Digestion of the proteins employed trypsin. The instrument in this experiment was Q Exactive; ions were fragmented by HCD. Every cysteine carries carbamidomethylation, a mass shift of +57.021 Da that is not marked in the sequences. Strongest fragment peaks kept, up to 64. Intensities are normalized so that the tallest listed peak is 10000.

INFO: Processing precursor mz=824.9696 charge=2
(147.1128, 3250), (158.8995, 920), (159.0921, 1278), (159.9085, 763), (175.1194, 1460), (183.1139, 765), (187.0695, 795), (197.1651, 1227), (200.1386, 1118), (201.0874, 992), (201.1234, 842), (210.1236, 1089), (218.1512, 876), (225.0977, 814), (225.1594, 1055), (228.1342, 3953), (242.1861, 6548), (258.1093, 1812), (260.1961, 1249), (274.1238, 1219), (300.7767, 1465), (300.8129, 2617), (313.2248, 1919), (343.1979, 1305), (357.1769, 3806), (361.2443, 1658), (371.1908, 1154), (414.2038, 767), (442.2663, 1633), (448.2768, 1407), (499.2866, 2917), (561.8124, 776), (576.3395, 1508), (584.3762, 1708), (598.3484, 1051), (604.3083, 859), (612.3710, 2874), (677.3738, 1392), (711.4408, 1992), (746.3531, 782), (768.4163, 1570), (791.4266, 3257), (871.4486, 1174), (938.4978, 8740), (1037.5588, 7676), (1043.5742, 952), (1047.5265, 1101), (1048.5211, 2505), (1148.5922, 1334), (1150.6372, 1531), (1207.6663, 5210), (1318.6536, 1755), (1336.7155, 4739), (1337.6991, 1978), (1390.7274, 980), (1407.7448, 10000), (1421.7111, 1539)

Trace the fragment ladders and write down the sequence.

The precursor at m/z 824.9696 with charge 2+ has a neutral mass of 1647.925 Da.

y series | from C-terminus | start H2O + H+ (19.018):
y1 147.1128: +128.0950 = K
y2 260.1961: +113.0833 = L/I
y3 361.2443: +101.0482 = T
y4 448.2768: +87.0325 = S
y5 576.3395: +128.0627 = Q
y6 677.3738: +101.0343 = T
y7 791.4266: +114.0528 = N
y8 938.4978: +147.0712 = F
y9 1037.5588: +99.0610 = V
y10 1150.6372: +113.0784 = L/I
y11 1207.6663: +57.0291 = G
y12 1336.7155: +129.0492 = E
y13 1407.7448: +71.0293 = A
Subtract the last y ion from the whole peptide (MH+): 241.19 = maybe K + L/I; order not shown

Here is the b series, read from the N-terminus and starting from a proton (1.007):
b2 242.1861: +241.1788 = maybe K + L/I; order not shown
b3 313.2248: +71.0387 = A
b4 442.2663: +129.0415 = E
b5 499.2866: +57.0203 = G
b6 612.3710: +113.0844 = L/I
b7 711.4408: +99.0698 = V

Sequence with mass gaps: (241.1788 Da)AEGLVFNTQSTLK. L is written for L/I.

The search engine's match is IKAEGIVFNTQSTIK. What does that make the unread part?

241.1788: IK, 241.179 by calculation
Calculated mass 1647.920 Da; observed 1647.925 Da.

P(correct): 99%
Fragment annotation:
m/z 147.1128: y1
m/z 260.1961: y2
m/z 361.2443: y3
m/z 448.2768: y4
m/z 576.3395: y5
m/z 677.3738: y6
m/z 791.4266: y7
m/z 938.4978: y8
m/z 1037.5588: y9
m/z 1150.6372: y10
m/z 1207.6663: y11
m/z 1336.7155: y12
m/z 1407.7448: y13
m/z 768.4163: y14(2+)
m/z 242.1861: b2
m/z 313.2248: b3
m/z 442.2663: b4
m/z 499.2866: b5
m/z 612.3710: b6
m/z 711.4408: b7
m/z 1390.7274: y13-NH3
m/z 225.1594: b2-NH3
m/z 584.3762: a6
m/z 187.0695: int(EG)
m/z 200.1386: int(KA)
m/z 201.0874: int(AE)
m/z 258.1093: int(AEG)
m/z 371.1908: int(AEGI)